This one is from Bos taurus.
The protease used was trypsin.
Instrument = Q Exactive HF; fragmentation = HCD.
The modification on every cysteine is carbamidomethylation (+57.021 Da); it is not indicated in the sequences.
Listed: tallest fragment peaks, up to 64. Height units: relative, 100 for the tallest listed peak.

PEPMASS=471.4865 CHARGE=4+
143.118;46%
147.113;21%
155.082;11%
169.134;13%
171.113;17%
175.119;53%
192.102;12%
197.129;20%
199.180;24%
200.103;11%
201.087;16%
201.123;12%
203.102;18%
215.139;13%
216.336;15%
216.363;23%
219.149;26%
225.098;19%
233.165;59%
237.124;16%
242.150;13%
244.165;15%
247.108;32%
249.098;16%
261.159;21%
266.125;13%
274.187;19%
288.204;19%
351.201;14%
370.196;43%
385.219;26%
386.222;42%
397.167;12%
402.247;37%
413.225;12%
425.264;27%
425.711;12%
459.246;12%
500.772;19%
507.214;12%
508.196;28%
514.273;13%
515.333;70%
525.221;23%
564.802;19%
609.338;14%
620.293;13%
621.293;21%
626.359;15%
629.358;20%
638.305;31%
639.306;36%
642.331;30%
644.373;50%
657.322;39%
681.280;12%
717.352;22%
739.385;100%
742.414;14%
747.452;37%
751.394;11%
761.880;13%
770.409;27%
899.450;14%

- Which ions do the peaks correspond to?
  y1 +R 175.119, y3 +HT 413.225, y4 +T 514.273, y6 +GA 642.331, y7 +P 739.385, y7++ 370.196, b2 +QH 266.125, b3 +M 397.167, b4 +Q 525.221, b5 +L 638.305, b6 +L 751.394, y8-H2O++ 425.711, b2-NH3 249.098, b4-H2O 507.214, b4-NH3 508.196, b5-H2O 620.293

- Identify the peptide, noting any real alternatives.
  QHMQLLYTEPGATHTR (99%)
Likely also present: KPNTESLELQVR, 3+, precursor 471.93. Ions: y2 274.187, y3 402.247, y4 515.333, y5 644.373, b6 657.322, b7 770.409, b8 899.450